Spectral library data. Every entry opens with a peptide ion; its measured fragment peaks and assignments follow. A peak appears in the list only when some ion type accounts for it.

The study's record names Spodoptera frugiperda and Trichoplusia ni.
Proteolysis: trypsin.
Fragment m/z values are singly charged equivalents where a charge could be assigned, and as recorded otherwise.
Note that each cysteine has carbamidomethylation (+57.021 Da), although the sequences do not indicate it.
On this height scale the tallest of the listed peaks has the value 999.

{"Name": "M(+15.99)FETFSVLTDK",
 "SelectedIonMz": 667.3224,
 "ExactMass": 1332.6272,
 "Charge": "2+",
 "m_z": [120.081,129.102,130.086,147.113,231.114,262.139,267.116,295.111,345.175,360.155,363.187,424.152,458.260,476.272,575.341,662.373,809.440,910.486,1039.528],
 "relInt": [915,721,437,562,233,358,999,388,80,295,454,232,99,370,113,234,204,290,197],
 "label": ["imm(F)","y1-H2O","y1-NH3","y1","b2-CH4SO","y2","a2","b2","y3-H2O","b3-CH4SO","y3","b3","y4-H2O","y4","y5","y6","y7","y8","y9"]}
Probability: 99%

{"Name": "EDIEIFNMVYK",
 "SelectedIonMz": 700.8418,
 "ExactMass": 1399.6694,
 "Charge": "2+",
 "m_z": [120.081,129.102,130.086,136.076,147.113,201.124,203.120,215.139,217.082,225.123,227.066,229.118,231.115,234.124,243.134,245.077,246.093,262.118,292.166,310.176,330.164,340.150,345.159,356.219,358.161,375.203,393.159,409.245,469.191,487.204,492.229,504.246,506.244,540.286,582.276,637.303,654.330,784.369,801.396,914.481,1025.511,1043.524,1156.611],
 "relInt": [296,260,172,167,329,219,66,278,228,35,478,86,60,25,477,999,118,487,77,647,45,345,190,34,270,271,421,246,158,142,150,80,92,187,33,52,238,22,633,380,85,286,30],
 "label": ["imm(F)","y1-H2O","y1-NH3","imm(Y)","y1","internal-DI-CO","internal-MV-CO","internal-IE-CO","a2","internal-IE-H2O","b2-H2O","internal-DI","internal-MV","internal-FN-CO","internal-IE","b2","internal-NM","internal-FN","y2-H2O","y2","a3","b3-H2O","internal-NMV","internal-IEI","b3","internal-IFN","internal-FNM","y3","b4-H2O","b4","internal-FNMV","internal-EIFN","internal-IFNM","y4","b5-H2O","y5-NH3","y5","y6-NH3","y6","y7","y8-H2O","y8","y9"]}
Probability: 99%

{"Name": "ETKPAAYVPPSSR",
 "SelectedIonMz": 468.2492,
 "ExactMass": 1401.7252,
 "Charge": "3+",
 "m_z": [112.087,136.076,158.092,175.119,203.103,213.087,223.622,231.097,240.135,331.177,349.185,446.236,525.282,543.290,580.309,743.373,761.380],
 "relInt": [50,838,69,365,119,62,69,45,123,53,72,432,50,999,64,125,62],
 "label": ["imm(R-NH3)","imm(Y)","y1-NH3","y1","a2","b2-H2O","y4++","b2","internal-PAA","y3-H2O","y3","y4","y5-H2O","y5","b6-H2O","b7-H2O","b7"]}
Probability: 99%